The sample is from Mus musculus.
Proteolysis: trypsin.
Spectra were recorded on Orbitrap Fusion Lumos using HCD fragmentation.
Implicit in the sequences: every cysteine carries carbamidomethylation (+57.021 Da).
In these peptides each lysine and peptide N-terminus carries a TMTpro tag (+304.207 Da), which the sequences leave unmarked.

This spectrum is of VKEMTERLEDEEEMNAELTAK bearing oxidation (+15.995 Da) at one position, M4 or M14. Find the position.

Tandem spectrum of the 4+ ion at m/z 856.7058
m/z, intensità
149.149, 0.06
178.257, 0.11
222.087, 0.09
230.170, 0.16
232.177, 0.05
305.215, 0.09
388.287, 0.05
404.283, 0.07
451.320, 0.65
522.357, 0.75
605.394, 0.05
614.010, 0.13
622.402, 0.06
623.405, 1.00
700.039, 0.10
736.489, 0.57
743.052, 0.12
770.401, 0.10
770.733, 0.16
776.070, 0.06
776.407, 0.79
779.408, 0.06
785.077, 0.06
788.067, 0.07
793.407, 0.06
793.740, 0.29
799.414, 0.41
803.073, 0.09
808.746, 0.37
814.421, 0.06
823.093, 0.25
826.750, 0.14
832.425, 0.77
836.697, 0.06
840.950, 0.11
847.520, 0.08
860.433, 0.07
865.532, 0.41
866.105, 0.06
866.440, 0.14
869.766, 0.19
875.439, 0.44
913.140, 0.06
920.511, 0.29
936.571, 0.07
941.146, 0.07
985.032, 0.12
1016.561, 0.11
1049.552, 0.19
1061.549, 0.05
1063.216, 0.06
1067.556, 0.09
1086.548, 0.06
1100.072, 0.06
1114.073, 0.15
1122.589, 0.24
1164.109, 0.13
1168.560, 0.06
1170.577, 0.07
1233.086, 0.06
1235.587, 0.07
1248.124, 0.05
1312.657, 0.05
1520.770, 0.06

Judged by b10(2+) at 920.511, b12(2+) at 1049.552 and b13(2+) at 1114.073, the fit is to M14 and not to M4. The peptide is VKEMTERLEDEEEM(+15.99)NAELTAK; the site is M14.

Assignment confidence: firm
Identified fragments: 623.405 = y3, 522.357 = y2, 451.320 = y1, 736.489 = y4, 865.532 = y5, 920.511 = b10(2+), 1049.552 = b12(2+), 1114.073 = b13(2+), 614.010 = b10(3+), 985.032 = b11(2+), 743.052 = b13(3+), 700.039 = b12(3+), 305.215 = whole tag, 847.520 = y5-H2O, 404.283 = b1, 936.571 = y6, 1520.770 = y11-CH4SO, 605.394 = y3-H2O